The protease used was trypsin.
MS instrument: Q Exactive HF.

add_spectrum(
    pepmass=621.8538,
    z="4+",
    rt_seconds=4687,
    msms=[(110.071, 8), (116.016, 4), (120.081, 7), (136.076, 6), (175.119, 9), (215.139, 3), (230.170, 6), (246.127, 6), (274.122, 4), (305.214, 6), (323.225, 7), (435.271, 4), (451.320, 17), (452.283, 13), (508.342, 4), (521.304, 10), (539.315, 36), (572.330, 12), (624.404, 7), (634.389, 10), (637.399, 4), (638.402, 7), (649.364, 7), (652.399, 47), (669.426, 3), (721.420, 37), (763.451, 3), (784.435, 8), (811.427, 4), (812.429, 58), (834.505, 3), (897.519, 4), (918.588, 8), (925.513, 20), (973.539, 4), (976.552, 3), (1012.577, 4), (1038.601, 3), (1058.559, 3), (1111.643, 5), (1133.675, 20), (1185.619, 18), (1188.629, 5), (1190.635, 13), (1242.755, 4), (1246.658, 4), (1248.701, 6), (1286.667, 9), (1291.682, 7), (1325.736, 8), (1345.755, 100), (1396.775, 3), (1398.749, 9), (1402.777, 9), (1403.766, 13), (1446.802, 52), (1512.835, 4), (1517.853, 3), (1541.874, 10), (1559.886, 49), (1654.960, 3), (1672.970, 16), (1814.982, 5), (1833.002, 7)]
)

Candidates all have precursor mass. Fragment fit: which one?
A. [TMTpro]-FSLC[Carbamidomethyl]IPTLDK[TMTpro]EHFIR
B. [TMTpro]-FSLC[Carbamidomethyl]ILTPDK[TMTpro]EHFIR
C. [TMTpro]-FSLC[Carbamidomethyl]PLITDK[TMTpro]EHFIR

Candidate B, [TMTpro]-FSLC[Carbamidomethyl]ILTPDK[TMTpro]EHFIR. The counts of b and y ions that match are 15 for A, 18 for B and 13 for C.

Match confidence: 99%
Assigned peaks: 110.071 immonium H | 120.081 immonium F | 175.119 y1 | 215.139 int(LT) | 246.127 int(LC[Carbamidomethyl]-CO) | 274.122 int(LC[Carbamidomethyl]) | 305.214 intact tag | 435.271 y3 | 452.283 b1 | 521.304 b2-H2O | 539.315 b2 | 572.330 y4 | 624.404 a3 | 634.389 b3-H2O | 649.364 y13+++ | 652.399 b3 | 784.435 a4 | 812.429 b4 | 897.519 a5 | 925.513 b5 | 973.539 y13++ | 1038.601 b6 | 1058.559 int(PDK[TMTpro]EHF) | 1133.675 y6 | 1248.701 y7 | 1345.755 y8 | 1446.802 y9 | 1541.874 y10-H2O | 1559.886 y10 | 1654.960 y11-H2O | 1672.970 y11 | 1814.982 y12-H2O | 1833.002 y12